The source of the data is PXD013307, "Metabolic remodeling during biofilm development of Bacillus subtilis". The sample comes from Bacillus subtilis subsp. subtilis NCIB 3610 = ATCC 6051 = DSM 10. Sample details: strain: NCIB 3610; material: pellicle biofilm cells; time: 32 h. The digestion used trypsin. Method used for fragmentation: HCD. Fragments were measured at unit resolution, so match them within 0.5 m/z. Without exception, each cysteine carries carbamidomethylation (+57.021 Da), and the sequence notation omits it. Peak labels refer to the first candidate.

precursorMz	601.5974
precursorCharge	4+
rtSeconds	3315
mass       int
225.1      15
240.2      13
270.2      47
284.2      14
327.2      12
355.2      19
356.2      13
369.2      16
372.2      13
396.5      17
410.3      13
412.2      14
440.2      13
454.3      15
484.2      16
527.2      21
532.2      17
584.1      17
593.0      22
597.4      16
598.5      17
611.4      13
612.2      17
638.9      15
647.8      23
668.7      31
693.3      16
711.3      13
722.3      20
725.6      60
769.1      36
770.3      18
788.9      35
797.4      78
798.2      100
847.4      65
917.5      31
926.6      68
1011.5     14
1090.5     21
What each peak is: y14++ at 797.4, y15++ at 847.4, y12++ at 725.6, b3 at 270.2, y13++ at 769.1, y4 at 527.2, a4 at 355.2, y14+++ at 532.2, y12+++ at 484.2, b8-H2O at 693.3, b12 at 1011.5, a5 at 412.2, b5 at 440.2, y3-H2O at 372.2, b8 at 711.3
Rank 1: VGLLGLGTVGSGVVK[+70.0419]IIQDHQDK
P(correct): 0.75
Not ruled out: anything else, probability 0.25
Precursor neutral mass: 2402.360 Da